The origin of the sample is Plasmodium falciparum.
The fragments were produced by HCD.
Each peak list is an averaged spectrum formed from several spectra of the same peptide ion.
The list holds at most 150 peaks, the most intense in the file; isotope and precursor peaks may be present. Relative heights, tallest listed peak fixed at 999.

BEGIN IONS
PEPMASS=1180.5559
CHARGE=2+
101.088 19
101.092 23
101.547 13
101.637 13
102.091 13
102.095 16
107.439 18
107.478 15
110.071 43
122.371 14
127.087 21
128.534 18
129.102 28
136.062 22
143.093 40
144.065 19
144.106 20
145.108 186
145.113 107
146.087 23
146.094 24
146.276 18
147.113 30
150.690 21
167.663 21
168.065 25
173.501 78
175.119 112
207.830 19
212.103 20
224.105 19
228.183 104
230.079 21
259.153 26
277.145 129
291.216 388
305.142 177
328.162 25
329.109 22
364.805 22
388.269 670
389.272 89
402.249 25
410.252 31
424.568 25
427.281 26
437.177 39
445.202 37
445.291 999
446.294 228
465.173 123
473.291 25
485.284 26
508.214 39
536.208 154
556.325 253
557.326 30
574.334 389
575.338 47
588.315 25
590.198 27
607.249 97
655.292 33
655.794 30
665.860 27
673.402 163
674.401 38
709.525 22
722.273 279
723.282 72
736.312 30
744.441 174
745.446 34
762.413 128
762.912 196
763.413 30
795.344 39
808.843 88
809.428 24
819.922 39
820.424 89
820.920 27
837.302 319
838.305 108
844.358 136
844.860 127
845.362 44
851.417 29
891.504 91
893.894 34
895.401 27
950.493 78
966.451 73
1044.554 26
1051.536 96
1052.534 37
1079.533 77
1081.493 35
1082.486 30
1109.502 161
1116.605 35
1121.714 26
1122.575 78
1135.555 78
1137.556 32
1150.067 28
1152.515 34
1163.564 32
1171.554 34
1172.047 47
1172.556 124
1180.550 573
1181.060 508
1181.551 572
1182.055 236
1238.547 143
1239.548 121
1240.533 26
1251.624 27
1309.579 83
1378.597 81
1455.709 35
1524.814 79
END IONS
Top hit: (itraq4)-C(cam)C(cam)AADDK(itraq4)EAC(cam)FAVEGPK(itraq4) [0.99]
Mods: an iTRAQ 4-plex tag on the N-terminus, carbamidomethylation on C1, carbamidomethylation on C2, an iTRAQ 4-plex tag on K7, carbamidomethylation on C10 and an iTRAQ 4-plex tag on K17
Chemical formula: C90[13C]9H158N25[15N]3O32S3
Calculated monoisotopic mass: 2359.0972 Da
Backbone bonds with an ion: 16 of 16
Order not fixed by the main ion series: none
Fragment annotation: 145.108 = cleaved tag | 277.145 = a1 | 291.216 = y1 | 305.142 = b1 | 388.269 = y2 | 389.272 = y2 isotope | 402.249 = K(itraq4)E internal | 427.281 = y3-H2O | 437.177 = a2 | 445.291 = y3 | 446.294 = y3 isotope | 465.173 = b2 | 473.291 = K(itraq4)EA internal | 508.214 = a3 | 536.208 = b3 | 556.325 = y4-H2O | 557.326 = y4-H2O isotope | 574.334 = y4 | 575.338 = y4 isotope | 588.315 = DK(itraq4)EA internal | 607.249 = b4 | 655.292 = b9++ | 655.794 = b9++ isotope | 673.402 = y5 | 674.401 = y5 isotope | 722.273 = b5 | 723.282 = b5 isotope | 744.441 = y6 | 745.446 = y6 isotope | 762.413 = y11++ | 762.912 = y11++ isotope | 763.413 = y11++ 2nd isotope | 808.843 = b11++ | 819.922 = y12++ | 837.302 = b6 | 838.305 = b6 isotope | 844.358 = b12++ | 844.860 = b12++ isotope | 845.362 = b12++ 2nd isotope | 891.504 = y7 | 893.894 = b13++ | 1051.536 = y8 | 1052.534 = y8 isotope | 1081.493 = a7 | 1082.486 = a7 isotope | 1109.502 = b7 | 1122.575 = y9 | 1171.554 = precursor-H2O++ | 1172.047 = precursor-H2O++ isotope | 1172.556 = precursor-H2O++ 2nd isotope | 1180.550 = precursor++ | 1181.060 = precursor++ isotope | 1181.551 = precursor++ 2nd isotope | 1182.055 = precursor++ 3rd isotope | 1238.547 = b8 | 1239.548 = b8 isotope | 1240.533 = b8 2nd isotope | 1251.624 = y10 | 1309.579 = b9